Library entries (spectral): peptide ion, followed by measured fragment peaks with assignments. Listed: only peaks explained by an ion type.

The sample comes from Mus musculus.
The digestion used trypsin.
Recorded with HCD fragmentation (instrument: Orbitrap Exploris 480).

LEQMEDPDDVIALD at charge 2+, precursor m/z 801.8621
243.133 [12%] [b2],
247.129 [46%] [y2],
300.155 [13%] [y3-H2O],
318.165 [10%] [y3],
328.113 [12%] [internal DPD],
371.192 [23%] [b3],
427.179 [14%] [internal PDDV],
443.139 [10%] [internal DPDD],
502.230 [11%] [b4],
540.262 [13%] [internal PDDVI],
631.276 [19%] [b5],
746.302 [25%] [b6],
1073.408 [56%] [b9],
1154.474 [11%] [b10-H2O],
1172.479 [100%] [b10],
1285.557 [10%] [b11]
Match confidence: 0.99